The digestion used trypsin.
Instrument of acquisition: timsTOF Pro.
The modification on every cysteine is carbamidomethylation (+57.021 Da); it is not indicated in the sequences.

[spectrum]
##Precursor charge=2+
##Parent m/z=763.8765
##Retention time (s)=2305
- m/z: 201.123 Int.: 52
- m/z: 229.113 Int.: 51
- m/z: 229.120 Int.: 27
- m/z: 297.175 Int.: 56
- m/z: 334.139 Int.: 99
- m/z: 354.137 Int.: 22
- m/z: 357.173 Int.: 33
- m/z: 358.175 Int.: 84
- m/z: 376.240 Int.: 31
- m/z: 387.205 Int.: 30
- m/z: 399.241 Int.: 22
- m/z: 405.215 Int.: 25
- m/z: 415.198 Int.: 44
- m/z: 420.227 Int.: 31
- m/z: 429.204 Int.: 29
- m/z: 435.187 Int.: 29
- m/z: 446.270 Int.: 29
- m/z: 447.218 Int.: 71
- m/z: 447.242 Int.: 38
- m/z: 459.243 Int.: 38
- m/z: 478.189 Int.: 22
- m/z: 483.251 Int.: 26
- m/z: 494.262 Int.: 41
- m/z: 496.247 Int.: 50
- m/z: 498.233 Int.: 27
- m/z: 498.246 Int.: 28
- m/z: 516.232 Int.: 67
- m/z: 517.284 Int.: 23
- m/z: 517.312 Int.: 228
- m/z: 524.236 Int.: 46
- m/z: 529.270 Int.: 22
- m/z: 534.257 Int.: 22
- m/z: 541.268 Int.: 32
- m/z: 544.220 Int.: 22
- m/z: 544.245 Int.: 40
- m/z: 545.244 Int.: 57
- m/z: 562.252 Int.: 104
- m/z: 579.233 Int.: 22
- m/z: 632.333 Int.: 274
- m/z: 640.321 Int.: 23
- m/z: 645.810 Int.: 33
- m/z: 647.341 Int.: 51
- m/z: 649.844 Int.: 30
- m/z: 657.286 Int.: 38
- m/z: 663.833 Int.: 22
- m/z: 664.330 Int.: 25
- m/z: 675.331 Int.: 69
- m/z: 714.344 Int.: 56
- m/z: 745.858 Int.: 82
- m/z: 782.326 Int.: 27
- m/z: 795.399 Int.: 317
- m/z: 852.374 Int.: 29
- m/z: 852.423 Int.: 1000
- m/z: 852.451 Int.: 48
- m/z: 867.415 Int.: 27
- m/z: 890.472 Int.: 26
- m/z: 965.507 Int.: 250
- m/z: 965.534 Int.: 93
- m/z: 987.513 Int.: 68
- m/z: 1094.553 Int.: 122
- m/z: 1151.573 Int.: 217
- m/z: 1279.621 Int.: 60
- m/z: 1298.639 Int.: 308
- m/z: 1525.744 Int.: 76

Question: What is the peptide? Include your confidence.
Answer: EVFGELGYDAATVR [99%]

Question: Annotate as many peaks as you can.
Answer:
201.123 a2
229.120 b2
334.139 FGE internal
358.175 b3-H2O
415.198 b4-H2O
446.270 y4
483.251 y9^2
517.312 y5
534.257 a5
544.245 b5-H2O
562.252 b5
632.333 y6
647.341 a6
675.331 b6
714.344 b7-H2O
795.399 y7
852.423 y8
965.507 y9
1094.553 y10
1151.573 y11
1298.639 y12